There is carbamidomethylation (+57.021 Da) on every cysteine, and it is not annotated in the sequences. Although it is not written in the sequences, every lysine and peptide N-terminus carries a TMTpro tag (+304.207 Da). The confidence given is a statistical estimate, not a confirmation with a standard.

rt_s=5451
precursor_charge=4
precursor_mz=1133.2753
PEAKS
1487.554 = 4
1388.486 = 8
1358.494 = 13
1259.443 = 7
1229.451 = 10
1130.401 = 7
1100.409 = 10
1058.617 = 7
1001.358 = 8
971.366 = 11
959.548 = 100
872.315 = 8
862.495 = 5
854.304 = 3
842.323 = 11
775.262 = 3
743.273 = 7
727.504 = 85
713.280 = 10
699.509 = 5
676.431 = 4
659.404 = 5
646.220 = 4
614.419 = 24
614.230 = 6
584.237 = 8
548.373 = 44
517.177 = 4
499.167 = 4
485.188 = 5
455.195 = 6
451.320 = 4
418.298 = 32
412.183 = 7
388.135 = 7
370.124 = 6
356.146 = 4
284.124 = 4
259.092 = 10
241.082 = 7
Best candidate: LPVLPPMEEEEEEEEPEEEEEEEEEEVPGEQPK (fairly high)
Modified residues: only the fixed ones | Elemental formula: C181[13C]14H299N37[15N]4O79S | Theoretical neutral mass: 4529.0712 Da | Error: +0.2 ppm | Cleavages seen: 9 of 32 | Neutral mass: 4529.072 Da
Peak assignments: y1+ at 451.320 | y2+ at 548.373 | y3+ at 676.431 | y5+ at 862.495 | y6+ at 959.548 | y7+ at 1058.617 | b1+ at 418.298 | b3+ at 614.419 | b4+ at 727.504 | y3-NH3+ at 659.404 | a4+ at 699.509 | EE-H2O internal at 241.082 | EE internal at 259.092 | PGE internal at 284.124 | EEP internal at 356.146 | EEE-H2O internal at 370.124 | EEE internal at 388.135 | PGEQ internal at 412.183 | PPME internal at 455.195 | EEEP internal at 485.188 | EEEE internal at 517.177 | PPMEE internal at 584.237 | PEEEE internal at 614.230 | PPMEEE internal at 713.280 | PEEEEE internal at 743.273

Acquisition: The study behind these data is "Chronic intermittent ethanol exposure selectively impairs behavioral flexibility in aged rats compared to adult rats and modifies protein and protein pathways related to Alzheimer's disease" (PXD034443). Species sampled: Rattus norvegicus. Proteins were subjected to digestion with trypsin. The instrument was Q Exactive HF.